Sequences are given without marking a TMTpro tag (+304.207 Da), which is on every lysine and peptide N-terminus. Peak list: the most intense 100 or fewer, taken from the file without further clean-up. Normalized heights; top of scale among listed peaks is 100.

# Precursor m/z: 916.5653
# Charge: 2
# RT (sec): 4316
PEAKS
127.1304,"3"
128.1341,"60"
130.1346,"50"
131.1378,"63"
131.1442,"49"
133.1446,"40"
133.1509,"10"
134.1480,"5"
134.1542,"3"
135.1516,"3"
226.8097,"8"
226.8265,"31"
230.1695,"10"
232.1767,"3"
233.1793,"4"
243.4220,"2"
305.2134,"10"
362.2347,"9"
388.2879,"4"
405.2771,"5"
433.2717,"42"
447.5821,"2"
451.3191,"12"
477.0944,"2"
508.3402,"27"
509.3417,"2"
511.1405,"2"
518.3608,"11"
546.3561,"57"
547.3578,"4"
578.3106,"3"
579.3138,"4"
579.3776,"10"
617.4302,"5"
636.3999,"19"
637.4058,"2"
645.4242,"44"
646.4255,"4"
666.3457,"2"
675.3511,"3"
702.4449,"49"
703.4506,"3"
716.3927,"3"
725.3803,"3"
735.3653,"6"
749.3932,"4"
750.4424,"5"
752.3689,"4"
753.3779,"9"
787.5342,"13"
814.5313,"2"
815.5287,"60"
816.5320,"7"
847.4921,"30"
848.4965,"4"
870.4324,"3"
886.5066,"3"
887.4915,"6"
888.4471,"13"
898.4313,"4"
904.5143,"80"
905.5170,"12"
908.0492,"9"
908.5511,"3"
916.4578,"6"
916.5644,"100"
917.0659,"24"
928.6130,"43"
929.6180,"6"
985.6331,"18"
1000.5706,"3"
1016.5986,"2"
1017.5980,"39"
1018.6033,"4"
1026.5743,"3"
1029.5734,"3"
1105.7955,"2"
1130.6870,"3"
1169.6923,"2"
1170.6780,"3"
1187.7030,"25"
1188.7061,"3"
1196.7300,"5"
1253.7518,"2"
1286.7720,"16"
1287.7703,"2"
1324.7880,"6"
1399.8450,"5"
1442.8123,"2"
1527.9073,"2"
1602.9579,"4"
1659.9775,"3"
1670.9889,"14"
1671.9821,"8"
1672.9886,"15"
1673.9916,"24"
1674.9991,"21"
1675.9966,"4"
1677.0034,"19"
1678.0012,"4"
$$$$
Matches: {"GAIVGIIGPNGAGK": 0.99}
Intensity explained: 81%
Backbone bonds with an ion: 13 of 13
Precursor neutral mass: 1831.116 Da
Residues the ladder does not order: none
What each peak is:
* 127.1304 = reporter
* 128.1341 = reporter
* 130.1346 = reporter
* 131.1378 = reporter
* 131.1442 = reporter
* 133.1446 = reporter
* 133.1509 = reporter
* 134.1480 = reporter
* 134.1542 = reporter
* 135.1516 = reporter
* 305.2134 = cleaved tag
* 362.2347 = b1
* 405.2771 = a2
* 433.2717 = b2
* 451.3191 = y1
* 508.3402 = y2
* 509.3417 = y2 13C
* 518.3608 = a3
* 546.3561 = b3
* 547.3578 = b3 13C
* 579.3776 = y3
* 617.4302 = a4
* 636.3999 = y4
* 637.4058 = y4 13C
* 645.4242 = b4
* 646.4255 = b4 13C
* 702.4449 = b5
* 703.4506 = b5 13C
* 750.4424 = y5
* 787.5342 = a6
* 815.5287 = b6
* 816.5320 = b6 13C
* 847.4921 = y6
* 848.4965 = y6 13C
* 887.4915 = y7-NH3
* 904.5143 = y7
* 905.5170 = y7 13C
* 908.0492 = parent-NH3(2+)
* 908.5511 = parent-NH3(2+) 13C
* 916.5644 = parent(2+)
* 917.0659 = parent(2+) 13C
* 928.6130 = b7
* 929.6180 = b7 13C
* 985.6331 = b8
* 1000.5706 = y8-NH3
* 1017.5980 = y8
* 1018.6033 = y8 13C
* 1130.6870 = y9
* 1170.6780 = y10-NH3
* 1187.7030 = y10
* 1188.7061 = y10 13C
* 1196.7300 = b10
* 1253.7518 = b11
* 1286.7720 = y11
* 1287.7703 = y11 13C
* 1324.7880 = b12
* 1399.8450 = y12

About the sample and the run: Protease: trypsin. Mass spectrometer: Orbitrap Fusion Lumos.